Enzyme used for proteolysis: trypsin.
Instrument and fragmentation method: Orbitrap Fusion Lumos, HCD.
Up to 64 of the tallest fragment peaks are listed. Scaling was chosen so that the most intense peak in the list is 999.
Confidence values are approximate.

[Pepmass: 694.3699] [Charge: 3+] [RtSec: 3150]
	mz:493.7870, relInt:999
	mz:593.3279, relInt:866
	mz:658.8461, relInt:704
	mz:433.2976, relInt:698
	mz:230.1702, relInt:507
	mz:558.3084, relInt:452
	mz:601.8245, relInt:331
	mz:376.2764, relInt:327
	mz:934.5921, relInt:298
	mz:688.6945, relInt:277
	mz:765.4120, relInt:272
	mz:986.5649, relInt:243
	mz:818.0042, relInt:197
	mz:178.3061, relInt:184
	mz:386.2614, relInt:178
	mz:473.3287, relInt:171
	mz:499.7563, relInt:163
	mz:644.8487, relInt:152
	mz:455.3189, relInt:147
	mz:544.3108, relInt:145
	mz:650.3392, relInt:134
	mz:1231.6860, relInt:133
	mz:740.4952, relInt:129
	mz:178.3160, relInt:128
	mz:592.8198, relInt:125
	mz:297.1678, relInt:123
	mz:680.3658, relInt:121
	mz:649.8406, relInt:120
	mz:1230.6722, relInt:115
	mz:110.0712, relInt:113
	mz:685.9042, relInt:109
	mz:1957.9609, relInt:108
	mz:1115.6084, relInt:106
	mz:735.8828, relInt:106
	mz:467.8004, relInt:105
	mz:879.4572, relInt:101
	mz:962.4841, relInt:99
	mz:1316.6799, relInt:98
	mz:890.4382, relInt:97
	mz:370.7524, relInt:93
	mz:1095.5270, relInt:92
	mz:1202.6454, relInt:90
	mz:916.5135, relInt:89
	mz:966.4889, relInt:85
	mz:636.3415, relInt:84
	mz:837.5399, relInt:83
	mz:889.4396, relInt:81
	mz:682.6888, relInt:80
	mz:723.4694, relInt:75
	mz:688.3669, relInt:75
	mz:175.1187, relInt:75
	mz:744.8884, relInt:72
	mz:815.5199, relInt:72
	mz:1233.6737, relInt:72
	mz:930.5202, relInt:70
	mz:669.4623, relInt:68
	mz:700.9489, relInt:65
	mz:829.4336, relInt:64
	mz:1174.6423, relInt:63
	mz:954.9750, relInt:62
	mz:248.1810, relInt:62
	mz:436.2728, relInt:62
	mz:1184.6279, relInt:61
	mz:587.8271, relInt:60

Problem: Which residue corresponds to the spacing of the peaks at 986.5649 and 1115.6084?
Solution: Gap of 129.0435 observed, consistent with residue mass 129.0426 for glutamate (E).

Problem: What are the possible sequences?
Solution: {"[+229.1629]-RGILAMDESNATC[+57.0215]GK[+229.1629]": "confident, 99%"}

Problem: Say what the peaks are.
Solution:
m/z 230.1702: whole tag
m/z 297.1678: y3++
m/z 370.7524: b5++
m/z 376.2764: y1+
m/z 433.2976: y2+
m/z 436.2728: b6++
m/z 493.7870: b7++
m/z 558.3084: b8++
m/z 592.8198: b9-H2O++
m/z 593.3279: y3+
m/z 601.8245: b9++
m/z 649.8406: b10-H2O++
m/z 650.3392: b10-NH3++
m/z 658.8461: b10++
m/z 669.4623: b4+
m/z 688.3669: parent-H2O+++
m/z 688.6945: parent-NH3+++
m/z 723.4694: b5-NH3+
m/z 735.8828: b12-H2O++
m/z 740.4952: b5+
m/z 744.8884: b12++
m/z 765.4120: y5+
m/z 879.4572: y6+
m/z 966.4889: y7+
m/z 986.5649: b7+
m/z 1095.5270: y8+
m/z 1115.6084: b8+
m/z 1174.6423: a9+
m/z 1184.6279: b9-H2O+
m/z 1202.6454: b9+
m/z 1316.6799: b10+

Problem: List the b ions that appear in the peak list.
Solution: b4, b5, b6, b7, b8, b9, b10 and b12.